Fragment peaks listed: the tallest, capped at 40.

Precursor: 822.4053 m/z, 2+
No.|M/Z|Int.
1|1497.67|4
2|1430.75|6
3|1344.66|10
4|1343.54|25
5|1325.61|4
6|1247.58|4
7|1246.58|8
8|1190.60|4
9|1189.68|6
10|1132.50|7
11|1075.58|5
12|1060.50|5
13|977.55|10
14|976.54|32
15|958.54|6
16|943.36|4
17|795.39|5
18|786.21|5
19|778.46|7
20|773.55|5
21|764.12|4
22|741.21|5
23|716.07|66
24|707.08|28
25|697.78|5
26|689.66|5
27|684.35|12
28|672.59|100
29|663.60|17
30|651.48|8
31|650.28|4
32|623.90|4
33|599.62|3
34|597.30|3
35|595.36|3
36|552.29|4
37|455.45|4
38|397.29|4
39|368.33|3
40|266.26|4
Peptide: VNSPGGGVYESAEIHK (99%)
PTMs: none
Elemental formula: C71H110N20O25
Calculated monoisotopic mass: 1642.7951 Da
Error: +0.6 ppm
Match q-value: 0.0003
Organism: Bacillus subtilis
Neutral mass: 1642.796 Da
Residues whose order the peaks leave open: V1-N2, Y9-E10, A12-E13, I14-H15
Annotated peaks: 672.59 = y13++; 716.07 = y14++; 976.54 = y8; 707.08 = y14-H2O++; 1343.54 = y13 or b14-NH3; 663.60 = y13-H2O++; 684.35 = y6; 977.55 = y8 isotope; 651.48 = b8-NH3; 1246.58 = y12; 1132.50 = y10; 958.54 = y8-H2O; 1189.68 = y11; 1430.75 = y14; 795.39 = y7-H2O; 1075.58 = y9; 397.29 = y3; 623.90 = y12++; 650.28 = b8-H2O; 552.29 = b7-NH3; 455.45 = b5; 1247.58 = b13; 1497.67 = b15; 943.36 = b10-NH3; 1325.61 = y13-H2O; 1190.60 = y11 isotope; 266.26 = y2-H2O; 595.36 = y11++; 597.30 = y5

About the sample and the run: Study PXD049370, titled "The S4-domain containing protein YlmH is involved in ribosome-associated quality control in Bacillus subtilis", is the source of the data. Sample from Bacillus subtilis subsp. subtilis str. 168. Recorded for this sample: strain: 168; material: cells; medium: LB; extract: anti-FLAG affinity pull-down, in-gel tryptic digest. Enzyme used for proteolysis: trypsin. Acquisition instrument: Q Exactive Plus. Fragment masses are of low resolution, good to about 0.5 m/z.